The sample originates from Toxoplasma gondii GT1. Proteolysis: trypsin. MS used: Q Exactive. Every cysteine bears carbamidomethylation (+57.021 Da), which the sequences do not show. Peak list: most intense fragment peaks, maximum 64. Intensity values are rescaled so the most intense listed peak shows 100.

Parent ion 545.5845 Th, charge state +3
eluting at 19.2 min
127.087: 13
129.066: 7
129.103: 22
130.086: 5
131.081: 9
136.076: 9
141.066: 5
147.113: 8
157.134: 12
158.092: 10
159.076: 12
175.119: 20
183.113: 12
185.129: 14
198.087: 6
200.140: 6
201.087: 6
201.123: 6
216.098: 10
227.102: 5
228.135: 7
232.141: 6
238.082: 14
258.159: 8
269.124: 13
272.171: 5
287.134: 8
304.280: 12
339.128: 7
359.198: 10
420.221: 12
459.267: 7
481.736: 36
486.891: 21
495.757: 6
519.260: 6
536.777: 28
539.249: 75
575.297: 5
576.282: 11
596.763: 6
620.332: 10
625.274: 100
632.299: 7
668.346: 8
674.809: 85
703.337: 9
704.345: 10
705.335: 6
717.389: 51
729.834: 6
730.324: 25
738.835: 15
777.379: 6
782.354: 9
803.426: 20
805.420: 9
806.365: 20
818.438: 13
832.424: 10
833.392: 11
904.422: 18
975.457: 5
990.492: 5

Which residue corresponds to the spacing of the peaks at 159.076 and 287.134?
The two peaks differ by 128.058; this matches glutamine (Q), residue mass 128.059.

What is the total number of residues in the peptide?
Number of residues: 14.

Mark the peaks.
y1 at 175.119; y6 at 806.365; y7 2+ at 481.736; y8 2+ at 539.249; y9 2+ at 596.763; y10 2+ at 625.274; y11 2+ at 674.809; y12 2+ at 738.835; y13 2+ at 782.354; b2 at 159.076; b3 at 287.134; y1-NH3 at 158.092; y12-H2O 2+ at 729.834; y12-NH3 2+ at 730.324; b2-H2O at 141.066; b3-H2O at 269.124; a2 at 131.081; SQ-H2O internal at 198.087; QV-CO internal at 200.140; SQ internal at 216.098; QV internal at 228.135

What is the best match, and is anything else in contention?
ASQVGDDRPLTCCR (confidence 99%)